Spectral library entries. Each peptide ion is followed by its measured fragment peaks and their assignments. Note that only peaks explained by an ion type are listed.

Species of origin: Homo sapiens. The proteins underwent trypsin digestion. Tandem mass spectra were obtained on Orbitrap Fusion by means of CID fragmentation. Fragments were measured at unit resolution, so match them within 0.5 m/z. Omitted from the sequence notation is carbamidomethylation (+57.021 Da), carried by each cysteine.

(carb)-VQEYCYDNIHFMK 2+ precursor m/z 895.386
MZ:383.23 | abundance:12 | assignment:b3-NH3
MZ:400.13 | abundance:23 | assignment:b3
MZ:425.18 | abundance:22 | assignment:y3
MZ:562.24 | abundance:28 | assignment:y4
MZ:760.54 | abundance:15 | assignment:y11++
MZ:789.29 | abundance:21 | assignment:y6
MZ:824.45 | abundance:51 | assignment:y12++
MZ:886.60 | abundance:100 | assignment:prec-H2O++
MZ:904.39 | abundance:20 | assignment:y7
MZ:1067.27 | abundance:31 | assignment:y8
MZ:1068.41 | abundance:19 | assignment:y8 isotope
MZ:1227.40 | abundance:47 | assignment:y9
MZ:1347.57 | abundance:23 | assignment:b10-H2O
MZ:1348.57 | abundance:36 | assignment:b10-NH3
MZ:1349.57 | abundance:12 | assignment:b10-NH3 isotope
MZ:1365.43 | abundance:23 | assignment:b10
MZ:1366.51 | abundance:16 | assignment:b10 isotope
MZ:1372.56 | abundance:15 | assignment:y10-H2O
MZ:1373.54 | abundance:18 | assignment:y10-NH3
MZ:1390.49 | abundance:29 | assignment:y10
MZ:1391.47 | abundance:20 | assignment:y10 isotope
MZ:1643.59 | abundance:13 | assignment:b12
Match confidence: 90%